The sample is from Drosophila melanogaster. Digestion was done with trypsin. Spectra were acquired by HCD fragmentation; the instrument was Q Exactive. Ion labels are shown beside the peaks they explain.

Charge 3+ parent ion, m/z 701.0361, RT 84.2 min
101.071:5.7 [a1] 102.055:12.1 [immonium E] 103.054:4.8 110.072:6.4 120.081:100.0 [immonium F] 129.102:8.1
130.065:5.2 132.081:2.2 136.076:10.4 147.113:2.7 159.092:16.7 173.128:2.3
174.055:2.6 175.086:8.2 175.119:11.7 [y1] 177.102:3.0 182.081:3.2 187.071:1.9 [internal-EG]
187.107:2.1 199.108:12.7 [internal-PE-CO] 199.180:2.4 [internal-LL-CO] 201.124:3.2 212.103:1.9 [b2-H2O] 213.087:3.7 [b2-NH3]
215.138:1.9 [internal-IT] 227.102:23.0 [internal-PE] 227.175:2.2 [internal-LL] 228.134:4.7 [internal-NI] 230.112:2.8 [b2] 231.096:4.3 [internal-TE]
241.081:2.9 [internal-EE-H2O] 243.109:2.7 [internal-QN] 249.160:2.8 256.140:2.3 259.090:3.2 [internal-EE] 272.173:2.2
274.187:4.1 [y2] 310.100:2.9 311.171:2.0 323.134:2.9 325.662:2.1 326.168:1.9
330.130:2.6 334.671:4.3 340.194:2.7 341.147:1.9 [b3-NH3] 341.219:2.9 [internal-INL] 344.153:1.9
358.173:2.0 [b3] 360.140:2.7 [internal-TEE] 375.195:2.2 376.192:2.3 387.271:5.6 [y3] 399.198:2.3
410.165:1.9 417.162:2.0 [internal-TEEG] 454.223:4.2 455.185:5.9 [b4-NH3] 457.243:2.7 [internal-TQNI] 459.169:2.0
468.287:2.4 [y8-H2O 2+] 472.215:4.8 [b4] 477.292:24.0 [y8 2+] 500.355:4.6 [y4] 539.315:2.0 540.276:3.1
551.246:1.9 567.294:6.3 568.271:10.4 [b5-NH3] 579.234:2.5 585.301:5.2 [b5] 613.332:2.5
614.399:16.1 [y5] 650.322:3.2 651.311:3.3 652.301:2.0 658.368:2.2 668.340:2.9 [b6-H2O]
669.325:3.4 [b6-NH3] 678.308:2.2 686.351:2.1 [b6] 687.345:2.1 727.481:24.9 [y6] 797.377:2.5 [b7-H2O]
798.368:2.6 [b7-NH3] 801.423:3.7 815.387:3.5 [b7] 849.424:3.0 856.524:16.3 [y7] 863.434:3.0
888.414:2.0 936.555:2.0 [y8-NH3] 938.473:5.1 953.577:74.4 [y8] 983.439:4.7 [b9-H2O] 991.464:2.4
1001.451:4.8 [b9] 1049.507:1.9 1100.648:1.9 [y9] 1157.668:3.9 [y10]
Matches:
1. QTQNITEEGFPEINLLVR, firm, 99%
Modified residues: none
Theoretical neutral mass: 2100.0851 Da
Cleavages seen: 16 of 17
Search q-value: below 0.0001
Protein: FACT complex subunit spt16 (dre4, Q8IRG6)
Protein positions: 92-109
Species: Drosophila melanogaster
Neutral mass: 2100.086 Da
Residues the ladder does not order: Q1-T2